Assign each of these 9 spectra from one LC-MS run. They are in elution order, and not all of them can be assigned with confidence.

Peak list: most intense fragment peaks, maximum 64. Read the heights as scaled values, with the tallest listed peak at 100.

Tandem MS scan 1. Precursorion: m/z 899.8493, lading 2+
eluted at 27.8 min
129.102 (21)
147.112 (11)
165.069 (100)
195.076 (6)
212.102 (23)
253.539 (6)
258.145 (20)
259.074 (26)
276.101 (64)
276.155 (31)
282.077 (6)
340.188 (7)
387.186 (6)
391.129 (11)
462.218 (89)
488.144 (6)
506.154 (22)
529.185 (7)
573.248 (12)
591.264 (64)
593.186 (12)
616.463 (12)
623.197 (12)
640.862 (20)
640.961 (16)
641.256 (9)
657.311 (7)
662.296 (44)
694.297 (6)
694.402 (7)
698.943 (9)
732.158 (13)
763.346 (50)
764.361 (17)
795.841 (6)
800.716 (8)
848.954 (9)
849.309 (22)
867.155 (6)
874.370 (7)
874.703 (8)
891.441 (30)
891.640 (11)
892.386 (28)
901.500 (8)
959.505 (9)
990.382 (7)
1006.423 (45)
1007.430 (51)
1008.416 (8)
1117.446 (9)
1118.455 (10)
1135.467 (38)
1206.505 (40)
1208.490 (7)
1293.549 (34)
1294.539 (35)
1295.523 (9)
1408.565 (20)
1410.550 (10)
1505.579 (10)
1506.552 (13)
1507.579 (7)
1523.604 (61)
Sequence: M(+15.99)QN(+0.98)DSAENETAEGEEK
Match probability: 0.99
Modifications: oxidation on M1 and deamidation on N3; Formula: C68H107N19O36S; Precursor error: -0.4 ppm; Neutral mass: 1797.684 Da; Order taken from the database: M1-Q2, G13-E14
Peak identities:
- y1, 147.112
- y2, 276.155
- y4, 462.218
- y5, 591.264
- y6, 662.296
- y7, 763.346
- y8, 892.386
- y9, 1006.423
- y10, 1135.467
- y11, 1206.505
- y12, 1293.549
- y13, 1408.565
- y14, 1523.604
- b2, 276.101
- b3, 391.129
- b4, 506.154
- b5, 593.186
- y1-18, 129.102
- y2-18, 258.145
- y3-18, 387.186
- y5-18, 573.248
- y8-18, 874.370
- y10-18, 1117.446
- y10-17, 1118.455
- y14-18, 1505.579
- y14-17, 1506.552
- b2-64, 212.102
- b2-17, 259.074
- b4-18, 488.144
- b5-64, 529.185
- y9 isotope, 1007.430

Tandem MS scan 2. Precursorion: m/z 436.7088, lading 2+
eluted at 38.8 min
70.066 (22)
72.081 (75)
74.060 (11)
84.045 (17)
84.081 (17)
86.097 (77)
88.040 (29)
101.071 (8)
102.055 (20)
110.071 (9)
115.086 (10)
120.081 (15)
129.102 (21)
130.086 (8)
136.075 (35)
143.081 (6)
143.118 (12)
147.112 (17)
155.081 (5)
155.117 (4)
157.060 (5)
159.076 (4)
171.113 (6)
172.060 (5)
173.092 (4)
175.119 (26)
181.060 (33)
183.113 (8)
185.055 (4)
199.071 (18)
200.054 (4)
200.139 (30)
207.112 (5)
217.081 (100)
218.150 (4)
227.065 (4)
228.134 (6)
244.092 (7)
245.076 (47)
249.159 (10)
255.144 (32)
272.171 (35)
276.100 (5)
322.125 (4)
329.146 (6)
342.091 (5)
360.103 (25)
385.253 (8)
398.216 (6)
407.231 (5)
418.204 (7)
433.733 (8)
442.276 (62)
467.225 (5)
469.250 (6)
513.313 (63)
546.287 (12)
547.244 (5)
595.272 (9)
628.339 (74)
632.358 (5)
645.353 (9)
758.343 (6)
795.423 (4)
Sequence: DEDAGLPR
Match probability: 0.99
Modifications: none; Formula: C35H57N11O15; Precursor error: -0.6 ppm; Neutral mass: 871.403 Da; Order taken from the database: D1-E2
Peak identities:
- y1, 175.119
- y2, 272.171
- y3, 385.253
- y4, 442.276
- y5, 513.313
- y6, 628.339
- b2, 245.076
- b3, 360.103
- y2-17, 255.144
- b2-18, 227.065
- b3-18, 342.091
- a1, 88.040
- a2, 217.081
- internal-GL-28, 143.118
- internal-GL, 171.113
- internal-DAG, 244.092
- imm P, 70.066
- imm E-18, 84.045
- imm L/I, 86.097
- imm E, 102.055

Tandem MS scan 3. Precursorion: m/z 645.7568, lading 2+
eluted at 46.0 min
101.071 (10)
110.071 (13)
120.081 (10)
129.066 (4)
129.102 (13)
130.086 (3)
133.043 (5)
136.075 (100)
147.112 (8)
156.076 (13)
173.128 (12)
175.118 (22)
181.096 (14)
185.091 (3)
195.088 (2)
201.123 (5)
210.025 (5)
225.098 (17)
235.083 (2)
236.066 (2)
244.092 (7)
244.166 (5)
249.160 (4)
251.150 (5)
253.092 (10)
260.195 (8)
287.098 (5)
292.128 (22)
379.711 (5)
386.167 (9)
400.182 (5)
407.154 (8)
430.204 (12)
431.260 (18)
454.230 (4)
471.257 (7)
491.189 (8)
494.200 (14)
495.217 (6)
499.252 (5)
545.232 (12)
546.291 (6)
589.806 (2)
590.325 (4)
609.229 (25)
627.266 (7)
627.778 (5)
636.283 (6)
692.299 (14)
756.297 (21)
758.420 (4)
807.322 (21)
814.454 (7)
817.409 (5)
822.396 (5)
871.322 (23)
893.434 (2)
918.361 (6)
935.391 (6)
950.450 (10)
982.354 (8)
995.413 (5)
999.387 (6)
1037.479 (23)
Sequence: GAYQDFN(+0.98)GM(+15.99)DR
Match probability: 0.99
Modifications: deamidation on N7 and oxidation on M9; Formula: C53H75N15O21S; Precursor error: +0.6 ppm; Neutral mass: 1289.499 Da; Order taken from the database: G1-A2, G8-D10
Peak identities:
- y1, 175.118
- y4, 494.200
- y5, 609.229
- y6, 756.297
- y7, 871.322
- y8, 999.387
- b2, 129.066
- b3, 292.128
- y4-64, 430.204
- y5-64, 545.232
- y6-64, 692.299
- y7-64, 807.322
- y8-17, 982.354
- y8-18^2+, 491.189
- a2, 101.071
- internal-QD, 244.092
- internal-YQD, 407.154
- imm F, 120.081
- imm Y, 136.075

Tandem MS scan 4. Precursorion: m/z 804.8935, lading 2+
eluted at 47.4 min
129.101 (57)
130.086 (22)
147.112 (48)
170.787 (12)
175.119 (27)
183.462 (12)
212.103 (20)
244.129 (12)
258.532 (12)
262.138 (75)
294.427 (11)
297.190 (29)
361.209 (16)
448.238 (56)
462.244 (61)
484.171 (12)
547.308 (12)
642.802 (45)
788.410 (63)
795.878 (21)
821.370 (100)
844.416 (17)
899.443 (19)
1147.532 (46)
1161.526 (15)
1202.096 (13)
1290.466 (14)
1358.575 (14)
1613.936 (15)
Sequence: GPGLHGC(+71.04)QPGSVSVDK
Match probability: 0.75
Neutral mass: 1607.772 Da
Peak identities:
- y1, 147.112
- y2, 262.138
- y3, 361.209
- y4, 448.238
- y5, 547.308
- y8, 788.410
- y11, 1147.532
- y12^2+, 642.802
- b3, 212.103
- b5, 462.244
- b8, 821.370
- y1-18, 129.101
- y1-17, 130.086
- y2-18, 244.129
- y9-17, 899.443
- precursor-18^2+, 795.878

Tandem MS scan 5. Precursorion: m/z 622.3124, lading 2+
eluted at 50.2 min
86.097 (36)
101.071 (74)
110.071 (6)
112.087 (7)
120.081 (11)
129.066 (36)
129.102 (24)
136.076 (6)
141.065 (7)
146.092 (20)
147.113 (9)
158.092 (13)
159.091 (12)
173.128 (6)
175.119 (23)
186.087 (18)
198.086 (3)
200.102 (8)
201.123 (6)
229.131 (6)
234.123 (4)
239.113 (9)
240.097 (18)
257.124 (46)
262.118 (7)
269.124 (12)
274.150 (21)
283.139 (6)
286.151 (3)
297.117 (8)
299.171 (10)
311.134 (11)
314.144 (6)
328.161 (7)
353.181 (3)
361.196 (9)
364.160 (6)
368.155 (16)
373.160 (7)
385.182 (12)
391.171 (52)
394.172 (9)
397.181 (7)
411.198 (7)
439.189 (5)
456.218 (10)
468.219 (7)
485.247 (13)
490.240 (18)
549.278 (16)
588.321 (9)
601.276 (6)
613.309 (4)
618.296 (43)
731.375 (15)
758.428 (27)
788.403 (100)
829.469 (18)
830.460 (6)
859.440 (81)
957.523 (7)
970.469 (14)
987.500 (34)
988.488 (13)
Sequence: AGQQAGLQEWR
Match probability: 0.75
Neutral mass: 1242.610 Da
Peak identities:
- y1, 175.119
- y2, 361.196
- y3, 490.240
- y4, 618.296
- y5, 731.375
- y6, 788.403
- y7, 859.440
- y8, 987.500
- b2, 129.066
- b3, 257.124
- b4, 385.182
- b5, 456.218
- y1-17, 158.092
- y4-17, 601.276
- y8-17, 970.469
- y8-18^2+, 485.247
- y9-18^2+, 549.278
- b3-18, 239.113
- b3-17, 240.097
- b4-17, 368.155
- b5-17, 439.189
- a2, 101.071
- a3, 229.131
- precursor-18^2+, 613.309
- internal-GQ, 186.087
- internal-QA, 200.102
- internal-GLQ, 299.171
- internal-GQQ, 314.144
- internal-QQA, 328.161
- imm L/I, 86.097
- imm R-17, 112.087
- imm W, 159.091

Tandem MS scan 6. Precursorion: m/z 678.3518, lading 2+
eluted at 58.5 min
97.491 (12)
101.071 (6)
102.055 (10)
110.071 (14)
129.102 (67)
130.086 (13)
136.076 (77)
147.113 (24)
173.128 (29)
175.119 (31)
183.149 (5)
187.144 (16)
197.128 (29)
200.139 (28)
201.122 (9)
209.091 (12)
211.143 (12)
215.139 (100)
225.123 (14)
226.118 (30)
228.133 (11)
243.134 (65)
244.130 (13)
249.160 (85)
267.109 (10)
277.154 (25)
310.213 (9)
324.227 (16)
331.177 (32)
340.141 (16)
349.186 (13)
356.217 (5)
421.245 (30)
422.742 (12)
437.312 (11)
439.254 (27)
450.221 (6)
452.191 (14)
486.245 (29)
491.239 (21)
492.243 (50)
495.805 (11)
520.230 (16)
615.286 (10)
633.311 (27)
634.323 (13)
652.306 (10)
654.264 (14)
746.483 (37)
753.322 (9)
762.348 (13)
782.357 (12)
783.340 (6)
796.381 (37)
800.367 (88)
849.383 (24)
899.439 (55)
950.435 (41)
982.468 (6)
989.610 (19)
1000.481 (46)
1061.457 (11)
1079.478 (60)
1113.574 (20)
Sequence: ELLTVGQEHW(+15.99)K
Match probability: 0.75
Neutral mass: 1354.689 Da
Peak identities:
- y1, 147.113
- y2, 349.186
- y3, 486.245
- y4, 615.286
- y6, 800.367
- y7, 899.439
- y7^2+, 450.221
- y8, 1000.481
- y9, 1113.574
- b2, 243.134
- b3, 356.217
- y1-18, 129.102
- y1-17, 130.086
- y2-18, 331.177
- y6-18, 782.357
- y6-17, 783.340
- y8-18, 982.468
- b2-18, 225.123
- b4-18, 439.254
- a1, 102.055
- a2, 215.139
- internal-GQEH, 452.191
- imm Q, 101.071
- imm H, 110.071

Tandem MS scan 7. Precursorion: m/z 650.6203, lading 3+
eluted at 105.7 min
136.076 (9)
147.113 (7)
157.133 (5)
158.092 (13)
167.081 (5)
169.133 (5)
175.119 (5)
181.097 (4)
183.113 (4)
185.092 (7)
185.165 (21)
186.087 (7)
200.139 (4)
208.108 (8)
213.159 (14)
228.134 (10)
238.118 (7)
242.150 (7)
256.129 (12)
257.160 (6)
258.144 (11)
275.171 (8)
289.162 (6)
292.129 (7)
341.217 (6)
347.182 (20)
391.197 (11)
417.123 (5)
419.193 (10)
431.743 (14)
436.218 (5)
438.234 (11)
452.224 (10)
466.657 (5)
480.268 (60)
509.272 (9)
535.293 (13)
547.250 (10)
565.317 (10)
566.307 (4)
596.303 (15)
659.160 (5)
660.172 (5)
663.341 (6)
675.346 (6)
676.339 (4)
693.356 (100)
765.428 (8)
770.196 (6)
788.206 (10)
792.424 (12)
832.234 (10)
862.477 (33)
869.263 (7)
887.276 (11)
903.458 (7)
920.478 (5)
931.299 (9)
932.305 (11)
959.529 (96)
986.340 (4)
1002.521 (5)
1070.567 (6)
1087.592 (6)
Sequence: NASTFEEVVQVPSAYQK, carrying an iron(III) ion in place of three protons (+52.911 Da) at an undetermined site
Match probability: 0.90
Neutral mass: 1948.839 Da
Peak identities:
- y1, 147.113
- y2, 275.171
- y3, 438.234
- y4, 509.272
- y5, 596.303
- y6, 693.356
- y6^2+, 347.182
- y7, 792.424
- y8, 920.478
- b2, 186.087
- b7, 832.234
- b8, 931.299
- y2-18, 257.160
- y2-17, 258.144
- y6-18, 675.346
- y8-17, 903.458
- y9-17, 1002.521
- a2, 158.092
- internal-PSA-18, 238.118
- internal-PSA, 256.129
- internal-PSAY, 419.193
- internal-PSAYQ, 547.250
- imm Y, 136.076
- b8 isotope, 932.305

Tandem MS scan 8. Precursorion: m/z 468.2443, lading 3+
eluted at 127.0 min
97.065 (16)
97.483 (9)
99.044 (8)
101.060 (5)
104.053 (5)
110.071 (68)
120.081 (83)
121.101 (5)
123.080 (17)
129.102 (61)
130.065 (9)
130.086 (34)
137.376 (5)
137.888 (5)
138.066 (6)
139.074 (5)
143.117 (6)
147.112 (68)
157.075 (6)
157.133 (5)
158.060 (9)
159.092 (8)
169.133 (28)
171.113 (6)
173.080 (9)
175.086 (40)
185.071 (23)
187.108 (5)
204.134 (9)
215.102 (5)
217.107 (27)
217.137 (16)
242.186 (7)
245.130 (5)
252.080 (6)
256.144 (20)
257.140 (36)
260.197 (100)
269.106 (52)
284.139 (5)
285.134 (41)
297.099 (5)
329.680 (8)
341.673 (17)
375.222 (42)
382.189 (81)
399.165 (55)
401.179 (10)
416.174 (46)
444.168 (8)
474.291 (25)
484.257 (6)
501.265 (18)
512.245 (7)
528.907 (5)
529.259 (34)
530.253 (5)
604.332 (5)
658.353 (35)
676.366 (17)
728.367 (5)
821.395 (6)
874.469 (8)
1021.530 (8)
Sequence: IMHFPTW(+15.99)VDLK
Match probability: 0.75
Neutral mass: 1401.711 Da
Peak identities:
- y1, 147.112
- y2, 260.197
- y3, 375.222
- y4, 474.291
- y5, 676.366
- y7, 874.469
- y8, 1021.530
- b2, 245.130
- b3, 382.189
- b4, 529.259
- y1-18, 129.102
- y1-17, 130.086
- y2-18, 242.186
- y5-18, 658.353
- y5-18^2+, 329.680
- a2, 217.137
- a4, 501.265
- internal-VD-28, 187.108
- internal-VD, 215.102
- internal-HF-28, 257.140
- internal-MH, 269.106
- internal-HF, 285.134
- internal-PTW(+15.99), 401.179
- internal-MHF, 416.174
- imm M, 104.053
- imm H, 110.071
- imm F, 120.081
- imm W, 159.092

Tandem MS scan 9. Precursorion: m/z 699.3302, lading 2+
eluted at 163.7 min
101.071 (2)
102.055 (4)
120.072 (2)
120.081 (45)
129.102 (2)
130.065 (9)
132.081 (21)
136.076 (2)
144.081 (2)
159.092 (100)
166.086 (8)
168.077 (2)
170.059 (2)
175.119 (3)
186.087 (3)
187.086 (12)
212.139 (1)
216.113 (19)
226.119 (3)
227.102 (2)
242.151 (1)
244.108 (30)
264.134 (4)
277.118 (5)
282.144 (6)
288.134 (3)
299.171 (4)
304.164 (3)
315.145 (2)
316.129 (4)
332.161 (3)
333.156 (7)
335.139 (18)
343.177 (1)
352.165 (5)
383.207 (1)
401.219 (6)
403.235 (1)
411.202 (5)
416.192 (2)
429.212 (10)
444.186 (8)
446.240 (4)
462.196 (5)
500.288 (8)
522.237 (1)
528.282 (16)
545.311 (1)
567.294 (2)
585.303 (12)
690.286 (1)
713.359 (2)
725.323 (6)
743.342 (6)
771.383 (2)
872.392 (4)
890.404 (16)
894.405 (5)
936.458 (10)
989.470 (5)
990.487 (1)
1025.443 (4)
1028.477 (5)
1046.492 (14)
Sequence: QGFEPPSFVGWF
Match probability: 0.99
Modifications: none; Formula: C70H88N14O17; Precursor error: +0.5 ppm; Neutral mass: 1396.646 Da; Order taken from the database: Q1-G2, P5-S7
Peak identities:
- y1, 166.086
- y2, 352.165
- y8, 936.458
- b2, 186.087
- b3, 333.156
- b4, 462.196
- b7, 743.342
- b8, 890.404
- b9, 989.470
- b10, 1046.492
- b2-18, 168.077
- b3-18, 315.145
- b3-17, 316.129
- b4-18, 444.186
- b7-18, 725.323
- b8-18, 872.392
- b10-18, 1028.477
- a1, 101.071
- internal-GW-28, 216.113
- internal-EP, 227.102
- internal-GW, 244.108
- internal-PPS-18, 264.134
- internal-FE, 277.118
- internal-PPS, 282.144
- internal-FVG, 304.164
- internal-PSF, 332.161
- internal-VGW, 343.177
- internal-PPSF, 429.212
- internal-PPSFV, 528.282
- internal-PPSFVG, 585.303
- imm E, 102.055
- imm F, 120.081
- imm W, 159.092

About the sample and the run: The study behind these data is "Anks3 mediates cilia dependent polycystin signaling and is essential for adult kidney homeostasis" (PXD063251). Species: Mus musculus. The study asks how Anks3 mediates cilia-dependent polycystin signaling in the kidney. Anks3 was immunoprecipitated from primary kidney cell cultures of an inducible Pkd1 conditional mouse line, with (Pkd1 knockout) or without (wild type) in vitro doxycycline induction, three mice each. The Anks3 interactors and phosphorylation changes were compared by label-free proteomics. The sample: strain: Pkd1 flox/flox; Pax8rtTA; TetOCre; material: primary kidney cell culture; extract: anti-Anks3 immunoprecipitate, 75 kDa gel band. Digestion: trypsin. Spectrometer: Q Exactive Plus.